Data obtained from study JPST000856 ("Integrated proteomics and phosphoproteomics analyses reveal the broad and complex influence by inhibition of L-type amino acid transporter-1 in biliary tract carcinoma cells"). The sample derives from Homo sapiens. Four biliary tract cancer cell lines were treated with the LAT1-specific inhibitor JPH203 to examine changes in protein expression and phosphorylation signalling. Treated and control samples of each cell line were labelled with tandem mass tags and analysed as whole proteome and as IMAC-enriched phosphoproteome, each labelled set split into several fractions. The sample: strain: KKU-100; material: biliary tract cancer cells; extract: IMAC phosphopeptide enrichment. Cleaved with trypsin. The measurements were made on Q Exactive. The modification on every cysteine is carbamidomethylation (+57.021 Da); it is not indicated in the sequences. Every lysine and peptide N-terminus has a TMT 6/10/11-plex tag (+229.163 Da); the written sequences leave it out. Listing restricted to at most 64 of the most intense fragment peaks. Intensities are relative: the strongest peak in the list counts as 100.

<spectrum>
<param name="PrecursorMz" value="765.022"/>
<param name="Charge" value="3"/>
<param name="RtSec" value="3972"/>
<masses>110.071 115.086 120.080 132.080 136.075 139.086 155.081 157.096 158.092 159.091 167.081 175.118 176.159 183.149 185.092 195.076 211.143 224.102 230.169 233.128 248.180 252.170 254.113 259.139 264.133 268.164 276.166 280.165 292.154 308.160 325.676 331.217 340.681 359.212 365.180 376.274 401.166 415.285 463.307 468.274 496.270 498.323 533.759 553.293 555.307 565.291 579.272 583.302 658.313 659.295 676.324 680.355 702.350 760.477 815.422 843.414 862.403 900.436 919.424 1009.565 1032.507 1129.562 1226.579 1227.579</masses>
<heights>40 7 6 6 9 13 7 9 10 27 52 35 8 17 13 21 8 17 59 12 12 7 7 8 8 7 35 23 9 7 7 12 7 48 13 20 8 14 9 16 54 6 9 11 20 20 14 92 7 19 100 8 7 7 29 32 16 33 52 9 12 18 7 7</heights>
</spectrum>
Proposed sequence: EHSPYGPS[Phospho]PLGWPSSETR
Probability: 0.99
Alternatives: none
Mods: phosphorylation on S8
Chemical formula: C96[13C]4H147N25[15N]O34P
Calculated monoisotopic mass: 2292.0415 Da
Cleavages seen: 14 of 17
Source protein: Melanoma inhibitory activity protein 2 (MIA2, Q96PC5)
Protein positions: 1123-1140
Taxon: Homo sapiens
Labelled peaks:
175.118 y1 +R
276.166 y2 +T
579.272 y5 +SSE
676.324 y6 +P
862.403 y7 +W
919.424 y8 +G
1032.507 y9 +L
1129.562 y10 +P
359.212 b1 +E
496.270 b2 +H
583.302 b3 +S
292.154 b3^2
680.355 b4 +P
340.681 b4^2
843.414 b5 +Y
900.436 b6 +G
158.092 y1-NH3
259.139 y2-NH3
658.313 y6-H2O
659.295 y6-NH3
533.759 b8-H3PO4^2
331.217 a1
468.274 a2
555.307 a3
815.422 a5
155.081 int(GP)
157.096 int(SP-CO)
167.081 int(SP-H2O)
183.149 int(PL-CO)
185.092 int(SP)
211.143 int(PL)
268.164 int(PLG)
401.166 int(PSSE)
110.071 immonium H
136.075 immonium Y
159.091 immonium W
230.169 intact tag